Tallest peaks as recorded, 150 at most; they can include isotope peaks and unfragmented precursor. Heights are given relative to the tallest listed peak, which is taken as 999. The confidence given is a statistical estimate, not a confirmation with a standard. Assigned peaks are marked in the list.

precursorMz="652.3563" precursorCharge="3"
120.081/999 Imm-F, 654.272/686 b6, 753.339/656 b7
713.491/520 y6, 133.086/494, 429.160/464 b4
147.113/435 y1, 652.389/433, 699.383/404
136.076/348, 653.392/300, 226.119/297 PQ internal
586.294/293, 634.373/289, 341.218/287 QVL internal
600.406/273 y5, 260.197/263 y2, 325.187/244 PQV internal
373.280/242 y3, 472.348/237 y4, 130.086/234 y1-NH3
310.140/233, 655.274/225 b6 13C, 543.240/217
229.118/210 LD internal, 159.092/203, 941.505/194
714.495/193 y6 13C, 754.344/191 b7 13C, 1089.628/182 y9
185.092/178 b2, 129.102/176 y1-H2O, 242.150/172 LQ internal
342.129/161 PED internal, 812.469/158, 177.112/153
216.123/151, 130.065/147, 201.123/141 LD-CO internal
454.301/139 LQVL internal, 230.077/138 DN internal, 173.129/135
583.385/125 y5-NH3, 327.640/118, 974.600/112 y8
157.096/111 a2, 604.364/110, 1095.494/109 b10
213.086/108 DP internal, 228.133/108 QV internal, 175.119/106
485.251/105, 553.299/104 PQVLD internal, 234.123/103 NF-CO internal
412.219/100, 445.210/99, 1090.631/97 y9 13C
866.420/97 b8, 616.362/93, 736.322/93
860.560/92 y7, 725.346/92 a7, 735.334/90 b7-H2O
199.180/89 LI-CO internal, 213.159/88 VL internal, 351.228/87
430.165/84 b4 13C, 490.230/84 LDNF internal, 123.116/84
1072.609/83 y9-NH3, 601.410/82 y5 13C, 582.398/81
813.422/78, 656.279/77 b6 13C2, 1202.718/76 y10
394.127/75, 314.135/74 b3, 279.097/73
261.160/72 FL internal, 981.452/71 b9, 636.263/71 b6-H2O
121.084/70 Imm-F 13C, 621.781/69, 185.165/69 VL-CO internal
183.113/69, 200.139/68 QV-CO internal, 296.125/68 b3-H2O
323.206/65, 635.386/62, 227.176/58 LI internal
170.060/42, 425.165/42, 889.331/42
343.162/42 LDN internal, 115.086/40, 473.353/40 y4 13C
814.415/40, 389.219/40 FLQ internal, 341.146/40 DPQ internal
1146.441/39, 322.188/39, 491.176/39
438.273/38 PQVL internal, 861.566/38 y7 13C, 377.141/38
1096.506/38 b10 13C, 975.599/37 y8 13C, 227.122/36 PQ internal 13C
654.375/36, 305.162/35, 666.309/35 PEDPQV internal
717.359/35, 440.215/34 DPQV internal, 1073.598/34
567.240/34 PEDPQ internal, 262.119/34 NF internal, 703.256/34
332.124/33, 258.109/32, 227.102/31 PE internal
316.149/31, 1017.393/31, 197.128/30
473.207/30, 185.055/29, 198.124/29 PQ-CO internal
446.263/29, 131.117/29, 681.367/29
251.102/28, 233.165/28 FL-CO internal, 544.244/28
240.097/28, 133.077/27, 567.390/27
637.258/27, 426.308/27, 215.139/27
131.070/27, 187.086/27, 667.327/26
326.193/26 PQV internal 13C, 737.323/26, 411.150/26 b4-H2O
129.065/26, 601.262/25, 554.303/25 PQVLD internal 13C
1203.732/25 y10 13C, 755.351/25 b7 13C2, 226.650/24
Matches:
* SPEDPQVLDNFLQVLIK, probability 99%
PTMs: none
Elemental formula: C89H143N21O28
Monoisotopic mass: 1954.0411 Da
Precursor mass error: +3.0 ppm
Explained intensity: 62%
Backbone bonds with an ion: 14 of 16
Species: Homo sapiens
Observed mass: 1954.047 Da
Residues whose order the peaks leave open: S1-P2, P5-Q6
Likely co-fragmented peptide: YDDPPDWQEILTYFR, 3+, precursor 653.31. Ions: 175.119 -> y1, 279.097 -> b2, 322.188 -> y2, 394.127 -> b3, 485.251 -> y3, 491.176 -> b4, 586.294 -> y4, 699.383 -> y5, 703.256 -> b6, 812.469 -> y6, 889.331 -> b7, 941.505 -> y7, 1017.393 -> b8, 1146.441 -> b9

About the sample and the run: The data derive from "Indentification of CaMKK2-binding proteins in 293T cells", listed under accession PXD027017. organism=Homo sapiens. The sample: strain: HEK293T; material: cells; genotype: Flag empty vector; treatment: pull-down control (Flag empty vector); extract: anti-Flag immunoprecipitate. Enzyme used for proteolysis: trypsin. The instrument in this experiment was Q Exactive; ions were fragmented by HCD.